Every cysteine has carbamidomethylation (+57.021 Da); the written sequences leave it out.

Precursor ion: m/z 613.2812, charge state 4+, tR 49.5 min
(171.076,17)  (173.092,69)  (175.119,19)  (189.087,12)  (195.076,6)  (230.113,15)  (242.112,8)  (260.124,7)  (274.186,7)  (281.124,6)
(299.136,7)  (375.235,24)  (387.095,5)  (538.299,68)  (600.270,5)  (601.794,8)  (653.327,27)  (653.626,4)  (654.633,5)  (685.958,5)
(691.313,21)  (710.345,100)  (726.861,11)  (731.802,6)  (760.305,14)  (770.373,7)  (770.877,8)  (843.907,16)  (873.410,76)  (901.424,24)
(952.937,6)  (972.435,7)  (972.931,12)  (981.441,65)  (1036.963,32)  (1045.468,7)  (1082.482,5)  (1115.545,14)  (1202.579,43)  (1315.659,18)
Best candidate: TASTQCDFSHLSK[+114.0429]YGDYTVR
Conf.: 99%
Close rivals: none
Formula: C104H156N30O37S
Monoisotopic mass: 2449.0968 Da
Intensity explained: 89%
Order taken from the database: T1-A2
Peak identities:
(171.076,17)[int. ST-18]  (173.092,69)[b2]  (175.119,19)[y1]  (189.087,12)[int. ST]  (195.076,6)[n/a]  (230.113,15)[int. TQ]  (242.112,8)[b3-18]  (260.124,7)[b3]  (274.186,7)[y2]  (281.124,6)[n/a]
(299.136,7)[n/a]  (375.235,24)[y3]  (387.095,5)[n/a]  (538.299,68)[y4]  (600.270,5)[n/a]  (601.794,8)[y9^2]  (653.327,27)[y5]  (653.626,4)[n/a]  (654.633,5)[y15^3]  (685.958,5)[n/a]
(691.313,21)[n/a]  (710.345,100)[y6]  (726.861,11)[y11^2]  (731.802,6)[n/a]  (760.305,14)[n/a]  (770.373,7)[y12^2]  (770.877,8)[y12^2 13C]  (843.907,16)[y13^2]  (873.410,76)[y7]  (901.424,24)[y14^2]
(952.937,6)[n/a]  (972.435,7)[y15-18^2]  (972.931,12)[y15-17^2]  (981.441,65)[y15^2]  (1036.963,32)[y16-17^2]  (1045.468,7)[y16^2]  (1082.482,5)[n/a]  (1115.545,14)[y8]  (1202.579,43)[y9]  (1315.659,18)[y10]

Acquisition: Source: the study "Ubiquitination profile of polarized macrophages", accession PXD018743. Sample: Mus musculus. The sample: material: macrophages; treatment: vehicle (PBS); extract: K-ε-GG ubiquitin remnant peptide enrichment. Protein digestion was performed with trypsin. Spectra were recorded on Q Exactive using HCD fragmentation.